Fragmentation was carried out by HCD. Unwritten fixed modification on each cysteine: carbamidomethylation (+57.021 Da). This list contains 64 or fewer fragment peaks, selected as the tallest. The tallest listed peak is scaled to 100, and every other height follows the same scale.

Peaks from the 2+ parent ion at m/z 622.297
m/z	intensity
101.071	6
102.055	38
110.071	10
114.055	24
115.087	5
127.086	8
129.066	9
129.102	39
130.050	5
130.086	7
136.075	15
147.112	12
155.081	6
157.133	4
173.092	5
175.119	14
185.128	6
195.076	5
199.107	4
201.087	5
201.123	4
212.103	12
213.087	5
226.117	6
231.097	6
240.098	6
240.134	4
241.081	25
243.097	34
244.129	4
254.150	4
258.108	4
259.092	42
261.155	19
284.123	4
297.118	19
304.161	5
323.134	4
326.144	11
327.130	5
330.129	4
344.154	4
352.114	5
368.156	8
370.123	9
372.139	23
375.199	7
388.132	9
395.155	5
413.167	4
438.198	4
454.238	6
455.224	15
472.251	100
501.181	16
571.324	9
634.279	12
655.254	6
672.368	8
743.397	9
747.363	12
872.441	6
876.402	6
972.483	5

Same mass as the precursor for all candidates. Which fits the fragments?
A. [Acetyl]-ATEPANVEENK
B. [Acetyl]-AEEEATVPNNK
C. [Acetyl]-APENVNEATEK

[Acetyl]-AEEEATVPNNK, listed as B. The number of matched b and y ions is 3 for A, 12 for B and 2 for C.

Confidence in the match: highly likely
Labelled peaks:
  147.11 y1
  261.16 y2
  375.20 y3
  472.25 y4
  571.32 y5
  672.37 y6
  743.40 y7
  872.44 y8
  114.06 b1
  243.10 b2
  372.14 b3
  501.18 b4
  129.10 y1-H2O
  130.09 y1-NH3
  244.13 y2-NH3
  454.24 y4-H2O
  455.22 y4-NH3
  655.25 b6-H2O
  155.08 int(AT-H2O)
  173.09 int(AT)
  201.09 int(EA)
  201.12 int(TV)
  212.10 int(PN)
  231.10 int(EE-CO)
  241.08 int(EE-H2O)
  259.09 int(EE)
  326.14 int(PNN)
  330.13 int(EEA)
  370.12 int(EEE-H2O)
  388.13 int(EEE)
  102.06 imm(E)